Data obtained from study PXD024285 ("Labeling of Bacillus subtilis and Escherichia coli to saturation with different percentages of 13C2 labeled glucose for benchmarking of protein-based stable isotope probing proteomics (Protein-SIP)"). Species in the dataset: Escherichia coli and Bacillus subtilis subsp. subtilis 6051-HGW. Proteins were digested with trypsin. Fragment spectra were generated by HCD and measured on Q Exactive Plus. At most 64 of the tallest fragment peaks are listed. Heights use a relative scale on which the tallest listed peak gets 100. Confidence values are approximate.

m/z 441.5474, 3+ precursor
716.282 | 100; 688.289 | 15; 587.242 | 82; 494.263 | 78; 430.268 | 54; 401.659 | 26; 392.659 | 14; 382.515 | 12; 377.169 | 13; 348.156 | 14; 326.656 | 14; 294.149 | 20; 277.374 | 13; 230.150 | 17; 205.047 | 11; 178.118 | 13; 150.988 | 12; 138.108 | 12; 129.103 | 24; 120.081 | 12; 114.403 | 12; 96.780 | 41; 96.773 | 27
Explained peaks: {"129.103": "y1-H2O", "230.150": "y2-CH4SO", "294.149": "y2", "348.156": "SLM[Oxidation] internal", "430.268": "y4-CH4SO", "494.263": "y4", "587.242": "b5", "688.289": "a6", "716.282": "b6"}
Putative peptide: REEGDEISLM[Oxidation]K
Confidence: 90%
Theoretical neutral mass: 1321.6184 Da
Precursor error: +1.5 ppm
Matched intensity: 64%
Bond coverage: 4 of 10
Neutral mass: 1321.620 Da